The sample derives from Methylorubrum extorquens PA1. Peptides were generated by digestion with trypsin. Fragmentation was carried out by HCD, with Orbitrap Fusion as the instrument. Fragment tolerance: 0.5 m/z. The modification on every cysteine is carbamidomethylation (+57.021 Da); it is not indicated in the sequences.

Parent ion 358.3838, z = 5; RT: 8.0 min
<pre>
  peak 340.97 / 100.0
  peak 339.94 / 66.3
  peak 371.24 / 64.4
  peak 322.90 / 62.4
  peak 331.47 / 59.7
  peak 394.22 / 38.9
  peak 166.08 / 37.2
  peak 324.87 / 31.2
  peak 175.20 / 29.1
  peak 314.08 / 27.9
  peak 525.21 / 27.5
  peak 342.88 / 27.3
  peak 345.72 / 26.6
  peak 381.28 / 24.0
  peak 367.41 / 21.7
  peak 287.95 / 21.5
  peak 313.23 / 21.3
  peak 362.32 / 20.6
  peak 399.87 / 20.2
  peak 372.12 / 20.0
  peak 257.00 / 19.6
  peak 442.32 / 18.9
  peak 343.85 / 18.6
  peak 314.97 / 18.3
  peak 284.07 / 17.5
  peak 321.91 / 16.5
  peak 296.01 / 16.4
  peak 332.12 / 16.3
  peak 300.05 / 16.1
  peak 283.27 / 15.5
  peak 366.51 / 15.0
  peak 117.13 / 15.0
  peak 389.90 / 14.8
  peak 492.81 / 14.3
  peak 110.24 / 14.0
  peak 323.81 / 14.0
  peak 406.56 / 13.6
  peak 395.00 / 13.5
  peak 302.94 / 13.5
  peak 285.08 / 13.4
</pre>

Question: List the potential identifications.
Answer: AGSPDRPSHAAPPTDRR (0.99)

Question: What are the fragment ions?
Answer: 110.24 imm H | 166.08 y2^2+ | 175.20 y1 | 313.23 b4 | 322.90 y5^2+ | 331.47 y2 | 371.24 y6^2+ | 442.32 y8^2+